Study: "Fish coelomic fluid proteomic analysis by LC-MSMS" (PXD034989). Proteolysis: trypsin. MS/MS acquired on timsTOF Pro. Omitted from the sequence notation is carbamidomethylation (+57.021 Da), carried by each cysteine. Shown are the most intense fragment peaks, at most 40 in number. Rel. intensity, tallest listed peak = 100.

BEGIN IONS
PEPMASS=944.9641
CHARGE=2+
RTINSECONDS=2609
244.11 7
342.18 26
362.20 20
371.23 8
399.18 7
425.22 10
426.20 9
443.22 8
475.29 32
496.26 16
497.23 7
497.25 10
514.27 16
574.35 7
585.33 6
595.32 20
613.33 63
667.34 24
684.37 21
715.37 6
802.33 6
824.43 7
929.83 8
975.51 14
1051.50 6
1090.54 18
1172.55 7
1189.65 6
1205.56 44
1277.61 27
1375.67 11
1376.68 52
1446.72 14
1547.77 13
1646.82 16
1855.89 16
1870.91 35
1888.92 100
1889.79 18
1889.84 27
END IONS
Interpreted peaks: 342.18: b3, 362.20: y3, 425.22: b4-H2O, 426.20: b4-NH3, 443.22: b4, 475.29: y4, 496.26: b5-H2O, 497.23: b5-NH3, 514.27: b5, 574.35: y5, 585.33: a6, 595.32: b6-H2O, 613.33: b6, 667.34: b7-NH3, 684.37: b7, 975.51: y9, 1090.54: y10, 1205.56: y11, 1375.67: y13, 1446.72: y14, 1547.77: y15, 1646.82: y16, 1888.92: parent
Top hit: NQVTAVADDGSEQVINTK (prob. 99%)
Elemental formula: C77H129N23O32
Calculated mass: 1887.9174 Da
Precursor mass error: -2.0 ppm
Explained intensity: 67%
Backbone bonds with an ion: 11 of 17
Order taken from the database: N1-Q2, G10-Q13, N16-K18